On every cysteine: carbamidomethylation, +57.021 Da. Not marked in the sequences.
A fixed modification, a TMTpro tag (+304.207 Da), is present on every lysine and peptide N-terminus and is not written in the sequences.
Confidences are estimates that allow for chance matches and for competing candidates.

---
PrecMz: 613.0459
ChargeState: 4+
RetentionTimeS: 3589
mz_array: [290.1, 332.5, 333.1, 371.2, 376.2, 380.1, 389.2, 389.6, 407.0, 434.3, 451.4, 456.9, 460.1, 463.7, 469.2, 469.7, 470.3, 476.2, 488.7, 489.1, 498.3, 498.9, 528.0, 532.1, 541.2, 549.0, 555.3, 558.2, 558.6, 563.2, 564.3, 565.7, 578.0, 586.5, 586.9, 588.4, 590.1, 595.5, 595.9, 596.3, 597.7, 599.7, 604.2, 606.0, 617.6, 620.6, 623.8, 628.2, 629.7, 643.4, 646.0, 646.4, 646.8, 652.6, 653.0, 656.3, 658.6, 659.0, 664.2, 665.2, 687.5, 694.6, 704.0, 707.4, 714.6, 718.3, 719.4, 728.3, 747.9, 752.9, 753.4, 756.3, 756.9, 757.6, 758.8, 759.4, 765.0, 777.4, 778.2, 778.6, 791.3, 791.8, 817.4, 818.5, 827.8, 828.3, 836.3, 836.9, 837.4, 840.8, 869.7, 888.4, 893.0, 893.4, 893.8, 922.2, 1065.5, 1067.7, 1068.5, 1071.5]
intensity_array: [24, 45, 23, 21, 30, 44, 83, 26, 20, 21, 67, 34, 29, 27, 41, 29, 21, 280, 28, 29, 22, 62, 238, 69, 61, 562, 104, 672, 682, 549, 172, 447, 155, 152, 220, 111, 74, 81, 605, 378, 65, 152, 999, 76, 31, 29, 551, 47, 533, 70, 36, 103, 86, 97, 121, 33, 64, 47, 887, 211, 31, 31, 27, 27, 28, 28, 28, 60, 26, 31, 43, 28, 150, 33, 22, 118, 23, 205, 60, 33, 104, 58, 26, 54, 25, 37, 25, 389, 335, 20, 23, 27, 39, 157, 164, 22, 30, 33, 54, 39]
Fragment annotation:
290.1  y2
476.2  y3
563.2  y4
664.2  y5
777.4  y6
389.2  y6++
434.3  b1
756.9  b12++
836.9  b13++
558.6  b13+++
893.8  b14++
595.9  b14+++
629.7  b15+++
759.4  y6-H2O or b18+++
564.3  y4 iso1
665.2  y5 iso1
778.2  y6 iso1
Possible sequences:
#1 EALGNHHFTGSGCLTSWDR	0.99
Theoretical neutral mass: 2448.1565 Da
Precursor error: -0.8 ppm
Share of listed intensity explained: 39%
Bonds covered: 7 of 18
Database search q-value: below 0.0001
From protein: Uncharacterized protein (KY5_4996, A0A291QEV6)
Protein positions: 306-324
Species: Streptomyces formicae

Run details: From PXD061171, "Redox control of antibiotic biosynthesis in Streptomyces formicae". Source species: Streptomyces formicae. Conditions of this sample: material: whole-cell biomass; medium: SFM agar; time: 5 days growth. The protease used was trypsin. Instrument: Orbitrap Eclipse (fragmentation by CID). Expect fragment mass errors of up to 0.5 m/z.